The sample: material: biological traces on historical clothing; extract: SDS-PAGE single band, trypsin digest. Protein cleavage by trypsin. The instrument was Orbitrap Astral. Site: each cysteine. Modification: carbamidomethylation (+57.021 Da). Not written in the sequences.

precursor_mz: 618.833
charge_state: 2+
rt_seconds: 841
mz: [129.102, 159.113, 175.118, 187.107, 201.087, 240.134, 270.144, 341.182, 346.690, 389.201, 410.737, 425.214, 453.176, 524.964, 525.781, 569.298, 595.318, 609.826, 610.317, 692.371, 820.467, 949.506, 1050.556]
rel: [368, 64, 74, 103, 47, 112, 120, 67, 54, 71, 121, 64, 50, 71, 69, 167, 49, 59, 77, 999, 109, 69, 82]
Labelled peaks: 175.118 = y1, 425.214 = y3, 595.318 = y5, 692.371 = y6, 346.690 = y6++, 820.467 = y7, 410.737 = y7++, 949.506 = y8, 1050.556 = y9, 525.781 = y9++, 569.298 = y10++, 187.107 = b2, 270.144 = b3-H2O, 341.182 = b7-H2O++, 159.113 = a2, 609.826 = prec-H2O++, 610.317 = prec-NH3++
Rank 1: VSTEKPGISYR
Match confidence: firm
Alternative assignments: none close
Chemical formula: C54H89N15O18
Matched intensity: 77%
Cleavages seen: 8 of 10
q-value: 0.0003